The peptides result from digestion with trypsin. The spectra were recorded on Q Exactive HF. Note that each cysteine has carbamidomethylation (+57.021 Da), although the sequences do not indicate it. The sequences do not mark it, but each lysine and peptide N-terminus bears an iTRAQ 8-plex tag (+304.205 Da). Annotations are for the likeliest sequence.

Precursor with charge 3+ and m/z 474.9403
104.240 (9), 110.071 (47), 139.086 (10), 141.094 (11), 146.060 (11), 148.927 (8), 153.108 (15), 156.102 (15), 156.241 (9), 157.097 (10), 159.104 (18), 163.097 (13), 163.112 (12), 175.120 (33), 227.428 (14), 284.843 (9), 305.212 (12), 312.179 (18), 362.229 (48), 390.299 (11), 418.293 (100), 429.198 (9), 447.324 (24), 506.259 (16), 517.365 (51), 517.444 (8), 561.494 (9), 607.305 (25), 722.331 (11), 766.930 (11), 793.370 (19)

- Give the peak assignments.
    418.29 b1
  517.37 b2
  110.07 immonium H
  175.12 y1
  607.31 y5
  793.37 y7
  312.18 y2
  506.26 y4
  305.21 whole tag
  722.33 y6
  390.30 a1

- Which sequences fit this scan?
  LVIADTGHHR
Confidence: 99%

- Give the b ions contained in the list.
  b1 and b2.

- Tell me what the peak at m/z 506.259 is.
  At m/z 506.259 the ion is y4, which denotes the last 4 residues (GHHR), charge 1+.

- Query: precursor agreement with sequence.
  The computed m/z is 474.9421; the error is therefore -3.9 ppm.